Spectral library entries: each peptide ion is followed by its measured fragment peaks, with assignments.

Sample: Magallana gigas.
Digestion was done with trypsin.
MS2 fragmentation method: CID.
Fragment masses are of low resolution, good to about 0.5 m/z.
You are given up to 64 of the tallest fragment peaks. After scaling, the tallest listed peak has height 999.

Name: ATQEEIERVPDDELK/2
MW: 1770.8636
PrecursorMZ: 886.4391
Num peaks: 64
260.20 71 y2
328.34 54
371.32 146 y3-H2O
389.36 100 y3
457.33 84
504.28 404 y4
569.81 50
609.42 52
626.35 54
654.53 60
655.57 64
672.12 91 y11^2
698.40 82 y6-H2O
711.57 57
712.45 85
716.42 720 y6
717.41 136 y6 M+1
739.40 66
748.14 53
755.45 67
756.18 56
757.24 101
783.37 57 b7-H2O
792.05 173
801.33 61 b7
804.63 89
813.36 76 b14^2
815.43 153 y7
840.47 81
847.16 56
851.34 48
856.67 60
864.78 72
867.76 129
868.75 408
869.58 110
877.51 467 p-H2O^2
878.16 149
931.63 84
954.52 88 y8-NH3
957.49 341 b8
958.51 87 b8 M+1
971.60 267 y8
972.57 85 y8 M+1
1028.62 139
1029.60 60
1038.61 62 b9-H2O
1056.52 999 b9
1057.68 317 b9 M+1
1082.69 57 y9-H2O
1100.64 85 y9
1172.69 49
1213.65 81 y10
1214.73 58 y10 M+1
1268.65 987 b11
1269.65 435 b11 M+1
1342.90 75
1383.66 638 b12
1384.70 294 b12 M+1
1512.65 507 b13
1513.66 264 b13 M+1
1625.77 264 b14
1626.77 176 b14 M+1
1643.74 56
Est. probability: 99%

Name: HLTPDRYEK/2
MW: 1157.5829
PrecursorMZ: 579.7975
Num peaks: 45
178.16 15
223.21 48 a2
251.21 210 b2
252.29 21
290.21 81
294.38 10
352.42 42 b3
467.35 14
498.05 21
502.42 13
507.04 161 b8^2
511.60 39 y8^2
515.96 215
521.51 82
522.52 21
546.39 15 b5-H2O
548.85 36
549.54 18
558.04 28
561.75 155
562.50 129
563.42 16
564.34 36 b5
571.04 999 p-H2O^2
572.07 12
595.44 65 y4
596.46 12 y4 M+1
679.43 21
762.45 16
780.47 52
781.55 16
789.51 31 y6-H2O
790.49 12
807.52 177 y6
808.51 52 y6 M+1
864.48 11
890.49 70 y7-H2O
891.63 34 y7-H2O M+1
908.53 345 y7
909.53 137 y7 M+1
1012.51 33 b8
1013.59 14 b8 M+1
1021.67 39 y8
1022.70 17 y8 M+1
1030.58 12
Est. probability: 99%

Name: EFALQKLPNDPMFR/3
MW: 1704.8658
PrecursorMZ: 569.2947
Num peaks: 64
244.14 16
275.80 46
298.20 14
330.09 31
335.34 22
393.02 17
402.03 15
406.70 26
411.51 77
415.02 68
416.01 21
438.94 292 y7^2
443.17 196 b4-H2O
444.30 26 b4-H2O M+1
448.32 38
453.57 39
454.25 25
466.52 22
477.52 56
495.33 22 y8^2
495.95 15
508.24 19
512.13 18
522.83 27
523.53 18
529.38 25
547.17 47
550.43 130 y4
551.45 54 y4 M+1
552.28 23
557.01 15
557.76 141
559.59 999 y9^2
562.83 35
579.78 29
596.34 17
603.74 39
611.33 17
614.84 125
615.50 34
623.39 560 y10^2
624.02 346
642.52 20
643.71 19
657.44 14
660.21 50
665.37 26 y5
671.20 39
672.27 15
680.14 128 y11^2
696.39 35
699.30 41
715.70 166 y12^2
722.15 61
723.12 19
752.96 15
779.41 25 y6
784.26 21
812.46 99 b7-H2O
813.59 36
821.49 26
830.47 15
876.47 102 y7
877.48 27 y7 M+1
Est. probability: 99%

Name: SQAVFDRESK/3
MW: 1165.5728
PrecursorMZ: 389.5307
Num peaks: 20
164.08 11
181.07 28
198.20 15
199.14 19
216.13 118 b2
234.19 44 y2
260.29 18
287.20 19
354.77 16
368.44 133
372.09 22
378.12 115
441.01 98 y7^2
458.77 19
467.45 24
476.52 999 y8^2
477.53 12
532.03 163
540.56 19
718.43 23
Est. probability: 99%

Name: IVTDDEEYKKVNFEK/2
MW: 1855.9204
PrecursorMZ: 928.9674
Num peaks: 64
423.30 68 y3
520.31 78 y4-NH3
537.31 213 y4
544.39 58 b5
573.37 65
636.35 247 y5
648.61 73
651.25 56
657.47 116 y10^2
706.24 151
715.12 551 y11^2
746.48 134 y6-H2O
747.50 92
750.14 114
759.02 113
763.95 121
764.62 341 y6
765.55 78 y6 M+1
772.70 155 y12^2
791.52 57 b13^2
802.52 73 b7
813.86 216 y13-H2O^2
814.63 201
823.15 920 y13^2
847.34 150
855.98 349 b14^2
856.59 354
865.21 999
872.75 146 y14^2
892.59 217 y7
893.67 70 y7 M+1
906.51 58
907.20 62
909.50 69
910.76 294
911.71 588
920.00 594 p-H2O^2
920.65 346
965.29 122 b8
1038.60 73 y8-NH3
1055.63 297 y8
1056.70 116 y8 M+1
1093.53 64 b9
1167.73 69 y9-NH3
1184.60 161 y9
1185.60 72 y9 M+1
1221.56 163 b10
1222.63 70 b10 M+1
1295.68 82 y10-H2O
1296.57 70
1302.67 149 b11-H2O
1303.80 65
1313.69 233 y10
1314.71 105 y10 M+1
1320.65 275 b11
1321.79 93 b11 M+1
1428.75 84 y11
1434.69 134 b12
1435.82 60 b12 M+1
1498.67 80
1581.73 73 b13
1582.73 56 b13 M+1
1644.77 91 y13
1645.85 89 y13 M+1
Est. probability: 99%

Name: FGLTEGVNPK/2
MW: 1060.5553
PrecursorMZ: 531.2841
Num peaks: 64
205.19 71 b2
227.12 68 y2-NH3
244.20 100 y2
269.28 36
273.29 88
318.00 77
358.27 314 y3
399.27 82
400.48 43
401.31 117 b4-H2O
402.34 102
416.48 44
419.33 86 b4
420.32 54
429.24 123 y8^2
455.13 93
457.41 69 y4
487.67 37
498.19 108
499.17 50
509.17 42
511.39 49
512.29 227
513.47 170
514.42 433 y5
515.35 71 y5 M+1
518.68 35
519.61 72
520.46 40
522.25 999 p-H2O^2
522.95 114
535.26 57
548.23 100 b5
561.42 40
568.26 262
587.40 37 b6-H2O
592.01 38
599.11 87
602.68 185
611.79 53
623.68 42
630.37 57
631.84 41
632.48 73
633.10 39
643.40 406 y6
644.35 39 y6 M+1
681.86 773
682.66 400
683.61 51
686.36 151 b7-H2O
689.86 74
704.37 155 b7
714.70 47
723.79 46
728.90 56
738.78 106
744.45 729 y7
745.45 76 y7 M+1
800.49 41 b8-H2O
801.39 67 b8-NH3
818.41 81 b8
857.57 132 y8
914.54 95 y9
Est. probability: 99%